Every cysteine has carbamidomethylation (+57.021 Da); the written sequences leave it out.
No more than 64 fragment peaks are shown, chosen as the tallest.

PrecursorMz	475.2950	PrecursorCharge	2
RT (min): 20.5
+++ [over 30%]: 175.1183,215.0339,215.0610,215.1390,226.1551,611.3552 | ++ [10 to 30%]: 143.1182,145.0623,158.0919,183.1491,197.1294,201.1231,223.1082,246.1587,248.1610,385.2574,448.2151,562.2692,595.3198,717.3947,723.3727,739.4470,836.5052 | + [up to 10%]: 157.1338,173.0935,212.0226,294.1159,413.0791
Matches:
* LPKPEPLR | 0.99
Modified residues: none
Precursor mass error: -0.2 ppm
Backbone bonds with an ion: 5 of 7
Source protein: GTP cyclohydrolase 1 type 2 homolog (Rv2230c, P9WFM1)
Location: 248-255
Taxon: Mycobacterium tuberculosis
Assignments: 158.0919 [y1-NH3], 175.1183 [y1], 183.1491 [a2], 226.1551 [int(PK)], 385.2574 [y3], 611.3552 [y5], 739.4470 [y6], 836.5052 [y7]

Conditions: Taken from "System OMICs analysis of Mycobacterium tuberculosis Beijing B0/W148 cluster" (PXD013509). The sample derives from Mycobacterium tuberculosis. Proteolysis was carried out with trypsin. Instrument of acquisition: Q Exactive.